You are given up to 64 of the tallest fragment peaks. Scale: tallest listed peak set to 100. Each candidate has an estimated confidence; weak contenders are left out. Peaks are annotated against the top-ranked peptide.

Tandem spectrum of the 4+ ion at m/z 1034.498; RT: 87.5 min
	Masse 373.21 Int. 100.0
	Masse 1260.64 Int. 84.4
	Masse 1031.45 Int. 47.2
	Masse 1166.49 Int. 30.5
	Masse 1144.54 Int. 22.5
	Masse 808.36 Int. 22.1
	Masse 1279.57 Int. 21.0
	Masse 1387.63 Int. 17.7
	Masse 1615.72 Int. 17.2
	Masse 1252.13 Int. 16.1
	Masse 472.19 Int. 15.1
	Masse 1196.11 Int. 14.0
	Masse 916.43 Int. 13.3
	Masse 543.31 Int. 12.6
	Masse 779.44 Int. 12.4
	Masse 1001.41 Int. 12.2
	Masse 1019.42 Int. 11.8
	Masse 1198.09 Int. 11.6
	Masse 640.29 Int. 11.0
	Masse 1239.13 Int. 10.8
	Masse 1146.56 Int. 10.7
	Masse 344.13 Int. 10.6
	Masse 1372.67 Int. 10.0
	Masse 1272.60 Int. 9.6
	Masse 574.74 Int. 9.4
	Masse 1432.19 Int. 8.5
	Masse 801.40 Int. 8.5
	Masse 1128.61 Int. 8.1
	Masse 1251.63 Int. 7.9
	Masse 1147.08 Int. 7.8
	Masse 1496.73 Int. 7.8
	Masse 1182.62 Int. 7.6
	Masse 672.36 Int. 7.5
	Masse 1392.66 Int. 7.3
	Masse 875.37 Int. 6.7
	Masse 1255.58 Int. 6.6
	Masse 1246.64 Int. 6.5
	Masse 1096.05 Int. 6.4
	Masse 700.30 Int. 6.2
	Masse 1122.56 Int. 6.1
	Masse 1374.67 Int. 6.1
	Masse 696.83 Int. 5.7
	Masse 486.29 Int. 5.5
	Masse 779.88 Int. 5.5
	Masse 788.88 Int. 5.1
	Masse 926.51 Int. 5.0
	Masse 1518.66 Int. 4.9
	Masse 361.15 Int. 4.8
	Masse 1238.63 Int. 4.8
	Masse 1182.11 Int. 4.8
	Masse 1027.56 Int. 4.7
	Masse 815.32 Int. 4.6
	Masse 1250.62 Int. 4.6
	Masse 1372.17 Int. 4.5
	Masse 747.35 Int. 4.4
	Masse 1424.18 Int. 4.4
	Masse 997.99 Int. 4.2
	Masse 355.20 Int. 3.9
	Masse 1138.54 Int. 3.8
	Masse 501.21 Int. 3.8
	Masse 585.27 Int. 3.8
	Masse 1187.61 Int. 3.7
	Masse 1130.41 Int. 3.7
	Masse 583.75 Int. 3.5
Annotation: 344.13 [PMD internal], 355.20 [y3-H2O], 373.21 [y3], 472.19 [PMDQ internal], 486.29 [y4], 501.21 [b9-H2O++], 543.31 [y5], 574.74 [b10-H2O++], 583.75 [b10++], 585.27 [PMDQL internal], 640.29 [b11++], 672.36 [y6], 696.83 [b12++], 700.30 [PMDQLD internal], 747.35 [b13++], 788.88 [b14-H2O++], 801.40 [y7], 808.36 [y14++], 875.37 [b7], 916.43 [y8], 997.99 [b17++], 1001.41 [b9-H2O], 1019.42 [b9], 1031.45 [y9], 1096.05 [b19++], 1144.54 [y10], 1166.49 [b10], 1187.61 [b21-NH3++], 1196.11 [b21++], 1251.63 [b22-H2O++], 1252.13 [b22-H2O++ iso1], 1255.58 [y11-NH3], 1260.64 [b22++], 1272.60 [y11], 1279.57 [b11], 1372.17 [y24++], 1372.67 [y24++ iso1], 1374.67 [b24++], 1387.63 [y12], 1392.66 [b12], 1432.19 [b25++], 1518.66 [y13], 1615.72 [y14]
Peptide candidates:
  (carb)-ALDRC(cam)SEGSFLLTTFPRPVTVEPMDQLDDEEGLPEK (very high)
Mods: carbamylation on the N-terminus and carbamidomethylation on C5
Chemical formula: C178H280N46O63S2
Monoisotopic mass: 4133.9562 Da
Share of listed intensity explained: 82%
Backbone bonds with an ion: 21 of 35
Organism: Homo sapiens

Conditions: The sample was sourced from Homo sapiens. His10-SUMO-2 conjugates purified in one step under denaturing conditions, digested, and analysed by label-free LC-MS/MS on a Q Exactive. Conditions of this sample: strain: U2OS; treatment: hydroxyurea; time: 24 h; extract: His10-SUMO-2 conjugate purification (denaturing). Proteolysis was carried out with trypsin. Fragmentation used: HCD.